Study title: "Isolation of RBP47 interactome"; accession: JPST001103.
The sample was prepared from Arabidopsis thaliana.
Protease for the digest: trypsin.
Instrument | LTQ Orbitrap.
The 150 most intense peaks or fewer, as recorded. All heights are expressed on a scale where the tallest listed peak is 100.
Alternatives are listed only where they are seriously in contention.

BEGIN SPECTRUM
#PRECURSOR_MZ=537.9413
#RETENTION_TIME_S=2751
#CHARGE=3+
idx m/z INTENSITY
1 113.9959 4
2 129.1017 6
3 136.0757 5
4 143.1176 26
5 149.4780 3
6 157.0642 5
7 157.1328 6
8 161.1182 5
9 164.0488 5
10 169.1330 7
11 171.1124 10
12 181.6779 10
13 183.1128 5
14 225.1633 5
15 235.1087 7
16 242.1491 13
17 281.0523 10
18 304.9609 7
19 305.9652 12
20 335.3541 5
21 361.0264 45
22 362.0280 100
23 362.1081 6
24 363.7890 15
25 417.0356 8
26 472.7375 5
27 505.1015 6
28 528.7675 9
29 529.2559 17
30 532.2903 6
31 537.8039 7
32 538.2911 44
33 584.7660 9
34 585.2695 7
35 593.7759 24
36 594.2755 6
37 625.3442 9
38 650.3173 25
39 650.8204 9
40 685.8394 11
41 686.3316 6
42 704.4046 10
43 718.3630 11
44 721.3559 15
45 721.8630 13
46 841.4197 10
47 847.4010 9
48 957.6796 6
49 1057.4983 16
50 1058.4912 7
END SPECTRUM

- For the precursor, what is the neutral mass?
  Take the m/z, subtract 1.00728, multiply what remains by 3, and you get 1610.802 Da.

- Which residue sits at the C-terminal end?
  R = arginine.

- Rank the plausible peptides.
  GLAAIESESENAHKR (almost certain)

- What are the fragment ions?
  143.1176  a2
650.3173  y11²⁺
593.7759  y10²⁺
529.2559  y9²⁺
1057.4983  y9
721.3559  y13²⁺
242.1491  b3
721.8630  y13²⁺+i
685.8394  y12²⁺
841.4197  y7
171.1124  b2
625.3442  y5
650.8204  y11²⁺+i
584.7660  y10-H2O²⁺
585.2695  y10-H2O²⁺+i
594.2755  y10²⁺+i

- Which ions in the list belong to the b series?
  b2 and b3.

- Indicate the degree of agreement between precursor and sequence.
  Calc. m/z 537.9410, error +0.5 ppm.